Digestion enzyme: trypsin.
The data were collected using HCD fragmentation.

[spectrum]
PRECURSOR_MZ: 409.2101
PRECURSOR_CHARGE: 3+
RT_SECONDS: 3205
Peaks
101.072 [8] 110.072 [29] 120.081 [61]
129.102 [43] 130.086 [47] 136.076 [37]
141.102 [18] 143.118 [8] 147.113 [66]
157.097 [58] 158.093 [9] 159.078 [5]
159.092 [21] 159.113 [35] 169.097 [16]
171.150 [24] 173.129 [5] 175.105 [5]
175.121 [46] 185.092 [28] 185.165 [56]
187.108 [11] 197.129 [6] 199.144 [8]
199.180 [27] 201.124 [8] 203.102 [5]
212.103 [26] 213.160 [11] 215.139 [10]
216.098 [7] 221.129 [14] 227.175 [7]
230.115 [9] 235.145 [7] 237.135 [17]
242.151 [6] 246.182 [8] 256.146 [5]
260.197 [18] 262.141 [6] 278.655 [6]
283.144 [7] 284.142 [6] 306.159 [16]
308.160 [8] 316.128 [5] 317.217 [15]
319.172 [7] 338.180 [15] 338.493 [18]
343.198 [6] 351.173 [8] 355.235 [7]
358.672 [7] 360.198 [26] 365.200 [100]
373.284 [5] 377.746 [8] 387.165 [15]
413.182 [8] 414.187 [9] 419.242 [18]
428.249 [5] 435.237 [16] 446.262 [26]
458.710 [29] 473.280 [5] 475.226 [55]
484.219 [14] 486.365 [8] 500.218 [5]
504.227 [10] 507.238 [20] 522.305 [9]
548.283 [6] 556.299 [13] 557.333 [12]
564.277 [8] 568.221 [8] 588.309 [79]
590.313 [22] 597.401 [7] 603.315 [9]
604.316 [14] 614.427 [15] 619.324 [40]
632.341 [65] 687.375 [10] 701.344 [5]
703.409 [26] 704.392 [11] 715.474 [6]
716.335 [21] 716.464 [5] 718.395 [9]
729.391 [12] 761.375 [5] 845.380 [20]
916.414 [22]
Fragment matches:
110.072  immonium H
158.093  y1-NH3
175.121  y1
185.165  a2
213.160  b2
278.655  y4++
306.159  y2
338.493  y8+++
358.672  y5++
414.187  y6-H2O++
419.242  y3
458.710  y7++
507.238  y8++
556.299  y4
716.335  y5
845.380  y6
916.414  y7
Ranked matches:
- LVPAEC[+57.0215]HLMR - confident
Chemical formula: C52H88N16O14S2
Calculated monoisotopic mass: 1224.6107 Da
Precursor error: -1.8 ppm
Backbone bonds with an ion: 8 of 9
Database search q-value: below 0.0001
Looks chimeric with: SPWEAVK (2+), giving y1 147.113, b2 185.092, y2 246.182, y3 317.217, y4 446.262, b4 500.218, y5 632.341, y6 729.391